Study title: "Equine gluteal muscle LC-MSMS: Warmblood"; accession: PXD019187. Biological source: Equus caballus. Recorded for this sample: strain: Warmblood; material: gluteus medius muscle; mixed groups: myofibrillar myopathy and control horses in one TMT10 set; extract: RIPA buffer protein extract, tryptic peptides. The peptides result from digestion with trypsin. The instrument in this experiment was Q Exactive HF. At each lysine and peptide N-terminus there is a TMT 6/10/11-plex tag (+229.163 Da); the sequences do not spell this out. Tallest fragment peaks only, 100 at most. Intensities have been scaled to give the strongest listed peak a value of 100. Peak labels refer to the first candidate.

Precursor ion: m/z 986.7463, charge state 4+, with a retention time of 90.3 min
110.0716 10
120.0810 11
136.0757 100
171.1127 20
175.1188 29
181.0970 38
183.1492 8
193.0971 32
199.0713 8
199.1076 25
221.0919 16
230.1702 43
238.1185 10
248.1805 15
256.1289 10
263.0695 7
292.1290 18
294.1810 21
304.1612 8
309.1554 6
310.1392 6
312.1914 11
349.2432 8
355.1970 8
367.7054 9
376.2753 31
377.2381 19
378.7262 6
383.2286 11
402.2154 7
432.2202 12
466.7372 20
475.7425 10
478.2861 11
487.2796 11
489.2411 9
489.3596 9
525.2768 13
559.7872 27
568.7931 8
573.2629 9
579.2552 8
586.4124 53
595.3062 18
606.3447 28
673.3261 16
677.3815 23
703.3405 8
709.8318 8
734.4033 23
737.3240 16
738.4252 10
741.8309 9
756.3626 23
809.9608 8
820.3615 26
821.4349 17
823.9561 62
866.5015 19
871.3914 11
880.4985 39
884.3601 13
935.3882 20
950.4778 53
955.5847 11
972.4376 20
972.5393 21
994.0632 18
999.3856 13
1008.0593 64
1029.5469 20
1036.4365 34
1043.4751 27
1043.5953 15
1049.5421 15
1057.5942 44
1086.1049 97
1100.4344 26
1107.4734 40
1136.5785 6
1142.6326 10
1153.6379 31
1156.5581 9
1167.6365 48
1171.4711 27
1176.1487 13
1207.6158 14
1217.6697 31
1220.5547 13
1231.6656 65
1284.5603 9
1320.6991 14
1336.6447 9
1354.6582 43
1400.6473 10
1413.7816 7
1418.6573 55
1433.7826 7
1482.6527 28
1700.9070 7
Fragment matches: y1 +R at 175.1188 | y2 +E at 304.1612 | y3 +Q at 432.2202 | y4 +M(ox) at 579.2552 | y6 +GT at 737.3240 | y7 +M(ox) at 884.3601 | y8 +D at 999.3856 | y9 +T at 1100.4344 | y10 +A at 1171.4711 | y11 +L at 1284.5603 | y13 +PT at 1482.6527 | y13^2 at 741.8309 | b1 +F at 377.2381 | b2 +T at 478.2861 | b3 +Q at 606.3447 | b4 +A at 677.3815 | b5 +G at 734.4033 | b6 +S at 821.4349 | b7 +E at 950.4778 | b8 +V at 1049.5421 | b9 +S at 1136.5785 | b10 +A at 1207.6158 | b11 +L at 1320.6991 | b12 +L at 1433.7826 | b14^2 +GR at 823.9561 | b15^2 +I at 880.4985 | b17^2 +PS at 972.5393 | b18^2 +A at 1008.0593 | b19^2 +V at 1057.5942 | b20^2 +G at 1086.1049 | b21^2 +Y at 1167.6365 | b22^2 +Q at 1231.6656 | y6-CH4SO at 673.3261 | y7-CH4SO at 820.3615 | y8-CH4SO at 935.3882 | y9-CH4SO at 1036.4365 | y10-CH4SO at 1107.4734 | y11-CH4SO at 1220.5547 | y13-CH4SO at 1418.6573 | y13-CH4SO^2 at 709.8318 | b26-H2O^2 at 1413.7816 | a1 at 349.2432 | int(LG) at 171.1127 | int(PT-H2O) at 181.0970 | int(GY-CO) at 193.0971 | int(PT) at 199.1076 | int(GY) at 221.0919 | int(PSA-H2O) at 238.1185 | int(PSA) at 256.1289 | int(DM(ox)) at 263.0695 | int(YQ) at 292.1290 | int(PTL-H2O) at 294.1810 | int(PTL) at 312.1914 | int(PSAV) at 355.1970 | int(PTLA) at 383.2286 | imm(F) at 120.0810 | imm(Y) at 136.0757 | tag ion at 230.1702
Suggested sequence: FTQAGSEVSALLGRIPSAVGYQPTLATDM(ox)GTM(ox)QER, probability 99%
Chemical formula: C166[13C]4H276N45[15N]O57S2; Calculated mass: 3942.9658 Da; Intensity explained: 70%; Cleavages seen: 30 of 34; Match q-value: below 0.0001; Neutral mass: 3942.956 Da; Residues whose order the peaks leave open: G13-R14, P16-S17, P23-T24, G30-T31